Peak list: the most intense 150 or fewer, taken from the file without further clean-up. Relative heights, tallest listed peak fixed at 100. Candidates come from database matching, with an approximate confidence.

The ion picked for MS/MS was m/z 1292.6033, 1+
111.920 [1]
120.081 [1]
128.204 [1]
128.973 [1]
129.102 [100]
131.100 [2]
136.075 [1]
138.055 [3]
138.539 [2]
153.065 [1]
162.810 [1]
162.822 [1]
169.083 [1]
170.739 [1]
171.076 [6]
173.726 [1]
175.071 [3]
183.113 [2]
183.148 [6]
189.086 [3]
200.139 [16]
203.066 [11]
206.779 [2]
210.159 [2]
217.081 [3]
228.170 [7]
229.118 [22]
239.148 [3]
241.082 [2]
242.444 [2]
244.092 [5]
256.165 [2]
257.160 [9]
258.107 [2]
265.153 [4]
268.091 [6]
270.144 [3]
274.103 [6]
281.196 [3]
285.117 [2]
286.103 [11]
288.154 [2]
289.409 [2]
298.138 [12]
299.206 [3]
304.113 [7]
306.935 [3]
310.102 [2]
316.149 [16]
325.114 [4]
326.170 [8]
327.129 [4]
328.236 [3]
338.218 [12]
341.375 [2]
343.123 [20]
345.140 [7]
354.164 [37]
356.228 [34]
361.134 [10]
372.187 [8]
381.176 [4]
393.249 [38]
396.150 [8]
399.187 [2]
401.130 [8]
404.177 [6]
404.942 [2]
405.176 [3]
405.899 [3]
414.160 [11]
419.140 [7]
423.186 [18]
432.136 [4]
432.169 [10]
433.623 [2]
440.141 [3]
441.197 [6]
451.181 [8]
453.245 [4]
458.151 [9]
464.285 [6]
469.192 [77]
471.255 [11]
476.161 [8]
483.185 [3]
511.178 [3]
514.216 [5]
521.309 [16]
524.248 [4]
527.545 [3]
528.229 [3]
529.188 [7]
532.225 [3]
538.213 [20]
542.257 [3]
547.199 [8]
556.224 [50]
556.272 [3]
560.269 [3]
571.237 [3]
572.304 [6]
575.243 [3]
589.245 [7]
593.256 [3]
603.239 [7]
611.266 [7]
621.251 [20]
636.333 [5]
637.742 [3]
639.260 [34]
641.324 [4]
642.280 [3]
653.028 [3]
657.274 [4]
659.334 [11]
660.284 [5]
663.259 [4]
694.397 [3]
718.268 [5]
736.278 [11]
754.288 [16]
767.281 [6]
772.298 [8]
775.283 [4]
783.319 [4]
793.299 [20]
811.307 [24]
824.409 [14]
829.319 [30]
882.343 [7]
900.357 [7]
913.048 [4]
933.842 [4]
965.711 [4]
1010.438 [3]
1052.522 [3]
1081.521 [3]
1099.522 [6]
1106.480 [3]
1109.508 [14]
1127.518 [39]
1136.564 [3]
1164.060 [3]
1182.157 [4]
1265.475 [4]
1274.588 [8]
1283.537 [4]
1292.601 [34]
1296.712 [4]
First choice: (pyro)-QELDSTDGAKVF (99%)
PTMs: cyclisation to pyroglutamate on the N-terminus
Error: +2.2 ppm
Backbone bonds with an ion: 10 of 11
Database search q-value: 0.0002
Assignments: y2 +VF 265.153, y3 +K 393.249, y4 +A 464.285, y5 +G 521.309, y6 +D 636.333, y8 +ST 824.409, y10 +LD 1052.522, b2 +(pyro)-QE 241.082, b3 +L 354.164, b4 +D 469.192, b5 +S 556.224, b6 +T 657.274, b7 +D 772.298, b8 +G 829.319, b9 +A 900.357, b11 +KV 1127.518, b6-H2O 639.260, b7-H2O 754.288, b8-H2O 811.307, b9-H2O 882.343, b10-H2O 1010.438, b11-H2O 1109.508, a3 326.170, a4 441.197, a5 528.229, a11 1099.522, precursor-H2O 1274.588, precursor 1292.601, internal DGA 244.092, internal GAK 257.160, internal TDG 274.103, internal DST-H2O 286.103, internal LDS-H2O 298.138, internal AKV 299.206, internal DST 304.113, internal LDS 316.149, internal TDGA 345.140, internal GAKV 356.228, internal STDG 361.134, internal DGAK 372.187, internal DSTD 419.140, imm(F) 120.081

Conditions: The sample analysed here came from Homo sapiens. The study asks whether proteasome-catalyzed peptide cis-splicing generates HLA class I-bound HIV-1 epitopes on infected cells. HLA-I peptides were immunoprecipitated from HIV-1-infected and uninfected human cell lines (C8166 T cells and CD4.221 single HLA allele transfectants) and sequenced de novo by LC-MS/MS to find spliced viral peptides. Recorded for this sample: strain: C8166; material: T cell line cells; treatment: uninfected; extract: HLA class I-bound peptides (W6/32 immunoprecipitation). The analysis was done without digesting the sample with a protease. The instrument used was Orbitrap Fusion Lumos.